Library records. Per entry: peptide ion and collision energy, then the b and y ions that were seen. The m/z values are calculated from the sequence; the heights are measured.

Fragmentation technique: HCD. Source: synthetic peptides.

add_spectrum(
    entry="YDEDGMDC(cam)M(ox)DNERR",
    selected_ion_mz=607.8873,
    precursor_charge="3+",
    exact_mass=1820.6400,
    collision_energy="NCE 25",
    peak_list={
    166.114: (2, "y(2)++"),
    175.119: (1, "y(1)"),
    279.098: (42, "b(2)"),
    287.656: (1, "y(4)++"),
    331.220: (2, "y(2)"),
    408.140: (6, "b(3)"),
    418.688: (1, "y(6)++"),
    498.703: (12, "y(7)++"),
    523.167: (5, "b(4)"),
    556.216: (13, "y(8)++"),
    574.306: (2, "y(4)"),
    580.189: (1, "b(5)"),
    621.737: (7, "y(9)++"),
    650.247: (46, "y(10)++"),
    707.761: (44, "y(11)++"),
    711.229: (1, "b(6)"),
    772.282: (100, "y(12)++"),
    826.256: (1, "b(7)"),
    829.796: (80, "y(13)++")
}
)

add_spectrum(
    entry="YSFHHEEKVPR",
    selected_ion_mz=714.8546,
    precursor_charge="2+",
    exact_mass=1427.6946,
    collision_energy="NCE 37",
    peak_list={
    175.119: (10, "y(1)"),
    251.103: (7, "b(2)"),
    272.172: (34, "y(2)"),
    371.240: (9, "y(3)"),
    447.743: (34, "y(7)++"),
    499.335: (23, "y(4)"),
    516.273: (30, "y(8)++"),
    535.230: (11, "b(4)"),
    589.807: (6, "y(9)++"),
    628.378: (27, "y(5)"),
    633.323: (12, "y(10)++"),
    672.289: (7, "b(5)"),
    757.420: (59, "y(6)"),
    801.331: (5, "b(6)"),
    894.479: (100, "y(7)"),
    930.374: (4, "b(7)"),
    1031.538: (17, "y(8)"),
    1058.469: (3, "b(8)"),
    1157.537: (1, "b(9)"),
    1178.607: (4, "y(9)"),
    1265.639: (1, "y(10)")
}
)

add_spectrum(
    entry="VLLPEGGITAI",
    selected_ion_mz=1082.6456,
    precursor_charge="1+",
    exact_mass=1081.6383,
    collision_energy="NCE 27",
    peak_list={
    213.160: (7, "b(2)"),
    326.244: (4, "b(3)"),
    666.382: (23, "b(7)"),
    757.409: (100, "y(8)"),
    779.466: (24, "b(8)"),
    870.493: (24, "y(9)"),
    880.514: (9, "b(9)"),
    951.551: (11, "b(10)")
}
)

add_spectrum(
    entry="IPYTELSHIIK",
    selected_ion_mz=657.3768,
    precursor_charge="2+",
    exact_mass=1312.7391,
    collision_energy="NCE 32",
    peak_list={
    147.113: (16, "y(1)"),
    211.144: (21, "b(2)"),
    260.197: (20, "y(2)"),
    373.281: (6, "y(3)"),
    374.207: (5, "b(3)"),
    470.777: (2, "y(8)++"),
    471.240: (24, "b(8)++"),
    475.255: (2, "b(4)"),
    510.340: (8, "y(4)"),
    527.782: (8, "b(9)++"),
    552.308: (9, "y(9)++"),
    584.324: (1, "b(10)++"),
    597.372: (16, "y(5)"),
    600.835: (100, "y(10)++"),
    604.298: (6, "b(5)"),
    710.456: (16, "y(6)"),
    717.382: (1, "b(6)"),
    804.414: (2, "b(7)"),
    839.499: (20, "y(7)"),
    940.546: (64, "y(8)"),
    1054.557: (12, "b(9)"),
    1103.609: (46, "y(9)"),
    1167.641: (2, "b(10)"),
    1200.662: (16, "y(10)")
}
)

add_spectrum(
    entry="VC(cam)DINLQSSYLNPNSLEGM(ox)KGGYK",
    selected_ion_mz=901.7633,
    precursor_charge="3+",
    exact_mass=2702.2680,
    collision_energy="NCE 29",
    peak_list={
    147.113: (8, "y(1)"),
    260.106: (46, "b(2)"),
    310.176: (6, "y(2)"),
    367.198: (5, "y(3)"),
    375.133: (100, "b(3)"),
    424.219: (21, "y(4)"),
    443.210: (4, "y(8)++"),
    488.217: (14, "b(4)"),
    543.268: (3, "y(10)++"),
    552.314: (11, "y(5)"),
    600.290: (4, "y(11)++"),
    602.260: (12, "b(5)"),
    648.816: (28, "y(12)++"),
    705.838: (7, "y(13)++"),
    715.344: (16, "b(6)"),
    756.371: (20, "y(7)"),
    762.380: (6, "y(14)++"),
    843.403: (5, "b(7)"),
    843.911: (4, "y(15)++"),
    885.413: (17, "y(8)"),
    930.435: (5, "b(8)"),
    930.943: (15, "y(17)++"),
    994.973: (14, "y(18)++"),
    998.498: (7, "y(9)"),
    1017.467: (2, "b(9)"),
    1051.515: (7, "y(19)++"),
    1085.530: (11, "y(10)"),
    1108.536: (8, "y(20)++"),
    1199.573: (5, "y(11)"),
    1222.592: (5, "y(22)++"),
    1296.625: (59, "y(12)"),
    1410.668: (13, "y(13)"),
    1523.752: (5, "y(14)")
}
)

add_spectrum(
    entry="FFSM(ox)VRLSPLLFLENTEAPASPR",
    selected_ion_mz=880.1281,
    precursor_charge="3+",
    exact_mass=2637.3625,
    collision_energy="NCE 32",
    peak_list={
    175.119: (15, "y(1)"),
    272.172: (38, "y(2)"),
    359.204: (12, "y(3)"),
    527.294: (100, "y(5)"),
    597.821: (27, "b(10)++"),
    598.331: (76, "y(6)"),
    654.363: (31, "b(11)++"),
    727.373: (53, "y(7)"),
    727.897: (21, "b(12)++"),
    828.421: (35, "y(8)"),
    848.960: (13, "b(14)++"),
    942.464: (56, "y(9)"),
    984.497: (29, "b(8)"),
    1071.506: (52, "y(10)"),
    1184.591: (22, "y(11)"),
    1194.634: (32, "b(10)"),
    1307.718: (36, "b(11)"),
    1331.659: (13, "y(12)"),
    1454.786: (13, "b(12)")
}
)

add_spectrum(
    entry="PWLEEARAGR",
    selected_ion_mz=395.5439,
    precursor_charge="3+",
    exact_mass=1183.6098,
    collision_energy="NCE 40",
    peak_list={
    175.119: (50, "y(1)"),
    230.143: (2, "y(4)++"),
    232.140: (11, "y(2)"),
    265.662: (81, "y(5)++"),
    284.139: (21, "b(2)"),
    303.178: (33, "y(3)"),
    330.183: (36, "y(6)++"),
    394.704: (32, "y(7)++"),
    397.223: (2, "b(3)"),
    451.246: (100, "y(8)++"),
    530.316: (6, "y(5)"),
    544.286: (69, "y(9)++"),
    659.358: (10, "y(6)"),
    788.401: (11, "y(7)"),
    901.485: (7, "y(8)")
}
)

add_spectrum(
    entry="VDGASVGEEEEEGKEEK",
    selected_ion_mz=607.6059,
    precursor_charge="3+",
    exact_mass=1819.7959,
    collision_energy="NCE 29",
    peak_list={
    147.113: (4, "y(1)"),
    215.103: (4, "b(2)"),
    272.124: (2, "b(3)"),
    276.155: (4, "y(2)"),
    295.661: (1, "y(5)++"),
    343.161: (1, "b(4)"),
    405.198: (2, "y(3)"),
    430.193: (3, "b(5)"),
    489.225: (1, "y(8)++"),
    529.262: (1, "b(6)"),
    553.746: (2, "y(9)++"),
    586.283: (2, "b(7)"),
    590.314: (5, "y(5)"),
    618.267: (1, "y(10)++"),
    646.778: (24, "y(11)++"),
    696.312: (12, "y(12)++"),
    715.326: (1, "b(8)"),
    719.357: (4, "y(6)"),
    739.828: (27, "y(13)++"),
    773.331: (1, "b(15)++"),
    775.347: (11, "y(14)++"),
    803.858: (22, "y(15)++"),
    837.852: (1, "b(16)++"),
    848.400: (4, "y(7)"),
    861.371: (100, "y(16)++"),
    973.411: (1, "b(10)"),
    977.442: (4, "y(8)"),
    1106.485: (5, "y(9)"),
    1235.527: (2, "y(10)"),
    1292.549: (14, "y(11)"),
    1391.617: (2, "y(12)")
}
)

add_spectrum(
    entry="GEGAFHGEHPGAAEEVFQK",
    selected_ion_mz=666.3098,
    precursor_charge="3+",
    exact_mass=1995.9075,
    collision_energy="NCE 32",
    peak_list={
    147.113: (31, "y(1)"),
    187.071: (28, "b(2)"),
    244.093: (31, "b(3)"),
    261.158: (3, "y(4)++"),
    275.171: (18, "y(2)"),
    315.130: (14, "b(4)"),
    422.240: (27, "y(3)"),
    461.694: (12, "b(9)++"),
    462.198: (12, "b(5)"),
    510.220: (3, "b(10)++"),
    521.308: (11, "y(4)"),
    538.275: (100, "y(10)++"),
    574.249: (14, "b(12)++"),
    599.257: (20, "b(6)"),
    606.804: (4, "y(11)++"),
    609.768: (9, "b(13)++"),
    650.351: (12, "y(5)"),
    656.279: (5, "b(7)"),
    674.289: (25, "b(14)++"),
    699.836: (20, "y(13)++"),
    738.811: (79, "b(15)++"),
    768.365: (40, "y(14)++"),
    779.393: (16, "y(6)"),
    785.321: (20, "b(8)"),
    788.345: (36, "b(16)++"),
    841.900: (27, "y(15)++"),
    850.430: (17, "y(7)"),
    861.879: (9, "b(17)++"),
    877.418: (7, "y(16)++"),
    905.929: (24, "y(17)++"),
    921.468: (16, "y(8)"),
    922.380: (64, "b(9)"),
    978.489: (33, "y(9)"),
    1075.542: (29, "y(10)")
}
)

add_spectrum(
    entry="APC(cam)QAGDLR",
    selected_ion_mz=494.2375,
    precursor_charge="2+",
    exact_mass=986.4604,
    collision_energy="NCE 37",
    peak_list={
    169.097: (10, "b(2)"),
    175.119: (13, "y(1)"),
    288.203: (100, "y(2)"),
    329.128: (8, "b(3)"),
    403.230: (1, "y(3)"),
    410.193: (3, "y(7)++"),
    457.186: (4, "b(4)"),
    458.719: (12, "y(8)++"),
    460.251: (10, "y(4)"),
    528.224: (1, "b(5)"),
    531.289: (25, "y(5)"),
    659.347: (29, "y(6)"),
    700.272: (1, "b(7)"),
    819.378: (49, "y(7)"),
    916.431: (4, "y(8)")
}
)

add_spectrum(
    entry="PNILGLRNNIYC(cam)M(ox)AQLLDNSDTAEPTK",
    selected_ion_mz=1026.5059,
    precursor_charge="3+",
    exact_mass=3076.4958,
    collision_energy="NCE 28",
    peak_list={
    147.113: (7, "y(1)"),
    212.103: (51, "b(2)"),
    248.160: (7, "y(2)"),
    325.187: (54, "b(3)"),
    345.213: (100, "y(3)"),
    438.271: (15, "b(4)"),
    474.256: (15, "y(4)"),
    495.293: (6, "b(5)"),
    496.785: (17, "b(9)++"),
    545.293: (10, "y(5)"),
    553.327: (14, "b(10)++"),
    608.377: (5, "b(6)"),
    634.859: (7, "b(11)++"),
    646.341: (18, "y(6)"),
    714.874: (15, "b(12)++"),
    716.352: (3, "y(13)++"),
    761.368: (10, "y(7)"),
    764.478: (7, "b(7)"),
    788.392: (20, "b(13)++"),
    823.911: (32, "b(14)++"),
    825.388: (2, "y(15)++"),
    848.400: (19, "y(8)"),
    878.521: (3, "b(8)"),
    887.940: (66, "b(15)++"),
    905.403: (6, "y(16)++"),
    944.482: (39, "b(16)++"),
    962.443: (36, "y(9)"),
    992.564: (14, "b(9)"),
    1001.024: (7, "b(17)++"),
    1058.537: (6, "b(18)++"),
    1077.469: (78, "y(10)"),
    1105.648: (39, "b(10)"),
    1115.559: (2, "b(19)++"),
    1190.554: (88, "y(11)"),
    1216.589: (3, "b(21)++"),
    1235.570: (2, "y(21)++"),
    1268.711: (33, "b(11)"),
    1303.638: (58, "y(12)"),
    1320.623: (19, "y(23)++"),
    1367.152: (5, "b(24)++"),
    1377.165: (14, "y(24)++"),
    1415.679: (7, "b(25)++"),
    1428.742: (7, "b(12)"),
    1431.696: (18, "y(13)"),
    1433.707: (8, "y(25)++"),
    1502.733: (13, "y(14)"),
    1575.777: (5, "b(13)"),
    1646.814: (5, "b(14)"),
    1649.769: (4, "y(15)"),
    1809.799: (3, "y(16)")
}
)

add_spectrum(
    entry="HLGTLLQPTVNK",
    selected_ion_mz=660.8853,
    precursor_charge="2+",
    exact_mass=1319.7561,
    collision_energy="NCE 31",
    peak_list={
    147.113: (13, "y(1)"),
    251.150: (100, "b(2)"),
    261.156: (40, "y(2)"),
    308.172: (5, "b(3)"),
    318.197: (4, "b(6)++"),
    360.224: (11, "y(3)"),
    382.227: (3, "b(7)++"),
    409.219: (7, "b(4)"),
    430.753: (1, "b(8)++"),
    461.272: (3, "y(4)"),
    481.277: (1, "b(9)++"),
    522.303: (19, "b(5)"),
    558.325: (72, "y(5)"),
    635.388: (22, "b(6)"),
    686.383: (5, "y(6)"),
    763.446: (45, "b(7)"),
    799.467: (9, "y(7)"),
    860.499: (1, "b(8)"),
    912.551: (5, "y(8)"),
    961.547: (6, "b(9)"),
    1013.599: (4, "y(9)"),
    1060.615: (6, "b(10)"),
    1070.620: (59, "y(10)"),
    1174.658: (4, "b(11)"),
    1183.704: (16, "y(11)")
}
)